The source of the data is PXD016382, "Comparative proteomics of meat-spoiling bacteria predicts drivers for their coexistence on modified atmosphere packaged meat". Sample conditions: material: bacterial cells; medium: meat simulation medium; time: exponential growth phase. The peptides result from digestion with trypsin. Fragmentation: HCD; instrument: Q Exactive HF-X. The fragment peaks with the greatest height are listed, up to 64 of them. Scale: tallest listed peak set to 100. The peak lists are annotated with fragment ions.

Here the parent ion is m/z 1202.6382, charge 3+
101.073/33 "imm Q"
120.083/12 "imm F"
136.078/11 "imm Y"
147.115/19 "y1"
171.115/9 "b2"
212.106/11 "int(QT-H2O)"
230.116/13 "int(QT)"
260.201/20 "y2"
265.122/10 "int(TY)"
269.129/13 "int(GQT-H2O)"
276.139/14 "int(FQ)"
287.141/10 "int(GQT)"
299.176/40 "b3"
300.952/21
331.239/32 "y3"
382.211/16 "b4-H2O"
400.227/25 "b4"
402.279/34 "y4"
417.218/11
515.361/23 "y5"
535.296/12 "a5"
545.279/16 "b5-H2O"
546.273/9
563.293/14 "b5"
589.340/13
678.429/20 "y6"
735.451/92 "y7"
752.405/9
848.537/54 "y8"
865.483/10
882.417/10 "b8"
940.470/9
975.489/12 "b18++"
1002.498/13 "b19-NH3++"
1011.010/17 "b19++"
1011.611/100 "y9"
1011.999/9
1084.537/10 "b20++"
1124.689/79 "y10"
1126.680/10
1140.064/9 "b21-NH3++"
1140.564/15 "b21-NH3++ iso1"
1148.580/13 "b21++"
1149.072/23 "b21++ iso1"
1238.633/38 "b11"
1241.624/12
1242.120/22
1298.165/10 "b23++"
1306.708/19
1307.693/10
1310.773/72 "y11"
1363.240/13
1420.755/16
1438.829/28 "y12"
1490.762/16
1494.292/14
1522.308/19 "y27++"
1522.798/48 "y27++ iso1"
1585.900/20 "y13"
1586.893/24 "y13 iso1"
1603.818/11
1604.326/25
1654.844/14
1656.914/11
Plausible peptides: {"LGQTYGFDISRPAANTQEAFQWLYLGYLAAIK": "very high, 99%"}
Monoisotopic mass: 3604.8355 Da
Mass error: +15.9 ppm
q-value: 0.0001